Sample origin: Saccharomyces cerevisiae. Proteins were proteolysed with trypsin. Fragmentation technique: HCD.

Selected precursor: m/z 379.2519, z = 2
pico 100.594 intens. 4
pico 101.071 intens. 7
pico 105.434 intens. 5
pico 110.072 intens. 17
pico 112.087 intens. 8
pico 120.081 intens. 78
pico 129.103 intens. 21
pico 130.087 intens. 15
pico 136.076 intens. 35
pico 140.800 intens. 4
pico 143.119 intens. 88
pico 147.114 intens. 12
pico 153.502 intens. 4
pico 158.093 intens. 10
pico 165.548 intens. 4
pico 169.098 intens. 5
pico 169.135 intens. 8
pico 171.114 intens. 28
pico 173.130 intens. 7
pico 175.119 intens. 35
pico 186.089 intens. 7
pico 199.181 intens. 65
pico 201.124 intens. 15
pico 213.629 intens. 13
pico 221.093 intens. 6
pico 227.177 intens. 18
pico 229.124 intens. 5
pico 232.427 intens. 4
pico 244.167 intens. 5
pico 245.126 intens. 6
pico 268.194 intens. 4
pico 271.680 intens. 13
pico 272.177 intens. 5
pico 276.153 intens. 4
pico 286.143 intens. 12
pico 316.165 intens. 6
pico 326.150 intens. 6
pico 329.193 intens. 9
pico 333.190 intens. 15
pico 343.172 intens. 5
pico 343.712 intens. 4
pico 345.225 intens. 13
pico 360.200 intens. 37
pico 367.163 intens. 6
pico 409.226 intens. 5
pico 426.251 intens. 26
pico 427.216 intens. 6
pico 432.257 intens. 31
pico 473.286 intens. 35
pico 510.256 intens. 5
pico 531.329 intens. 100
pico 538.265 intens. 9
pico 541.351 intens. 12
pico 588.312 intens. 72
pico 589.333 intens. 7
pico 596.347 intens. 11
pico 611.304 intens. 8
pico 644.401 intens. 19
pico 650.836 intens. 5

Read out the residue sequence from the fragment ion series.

The precursor has m/z 379.2519 and charge 2+, which gives a neutral mass of 756.489 Da.

Reading from the C-terminal end, the y series starts at water plus a proton (19.018):
y1 175.119: +156.101 = R
y3 333.190: +158.071 = a gap consistent with A + S, or G + T
y4 432.257: +99.067 = V
y5 531.329: +99.072 = V
y6 644.401: +113.072 = L/I
The whole peptide (MH+) lies 113.10 above the last y ion, matching L/I

From these steps alone: LLVV{158.071}R. I and L are not distinguished.

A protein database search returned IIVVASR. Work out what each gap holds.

The gap of 158.071 is AS, calculated 158.069.
Its calculated mass is 756.486 Da, and the precursor gives 756.489.

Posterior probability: 95%
Peak labels:
ion	m/z
y5	531.329
a2	199.181
y1	175.119
y4	432.257
y6	644.401
b2	227.177
y3	333.190
y1-NH3	158.093
imm. R-NH3	112.087
y2-NH3	245.126
y3-NH3	316.165